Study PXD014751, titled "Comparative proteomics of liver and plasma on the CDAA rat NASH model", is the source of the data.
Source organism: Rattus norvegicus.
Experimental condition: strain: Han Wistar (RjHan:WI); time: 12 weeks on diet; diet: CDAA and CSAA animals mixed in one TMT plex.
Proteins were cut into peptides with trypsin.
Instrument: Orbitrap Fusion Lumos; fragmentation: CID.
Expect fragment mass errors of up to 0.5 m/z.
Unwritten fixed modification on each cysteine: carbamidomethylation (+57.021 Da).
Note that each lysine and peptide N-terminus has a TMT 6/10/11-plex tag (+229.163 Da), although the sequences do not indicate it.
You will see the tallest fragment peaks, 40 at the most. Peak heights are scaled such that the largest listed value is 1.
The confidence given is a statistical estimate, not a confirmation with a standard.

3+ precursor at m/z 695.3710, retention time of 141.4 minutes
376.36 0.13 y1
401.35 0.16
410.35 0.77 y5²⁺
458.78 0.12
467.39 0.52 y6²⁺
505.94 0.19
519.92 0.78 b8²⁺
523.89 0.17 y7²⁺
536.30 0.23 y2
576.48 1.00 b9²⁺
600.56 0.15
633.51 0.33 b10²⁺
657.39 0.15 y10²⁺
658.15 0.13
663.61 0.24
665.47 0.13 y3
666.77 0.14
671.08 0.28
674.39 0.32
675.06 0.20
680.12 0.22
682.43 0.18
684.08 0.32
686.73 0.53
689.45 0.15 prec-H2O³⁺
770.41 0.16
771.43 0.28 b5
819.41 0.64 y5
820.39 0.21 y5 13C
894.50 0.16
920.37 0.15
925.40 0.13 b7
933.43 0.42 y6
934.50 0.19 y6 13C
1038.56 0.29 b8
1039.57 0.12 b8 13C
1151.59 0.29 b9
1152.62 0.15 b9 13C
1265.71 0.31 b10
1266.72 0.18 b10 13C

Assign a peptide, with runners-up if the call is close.
IGPNCPGIINPGECK (prob. 99%)

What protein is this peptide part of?
Succinate--CoA ligase [ADP/GDP-forming] subunit alpha, mitochondrial (Suclg1, P13086), residues 168 to 182.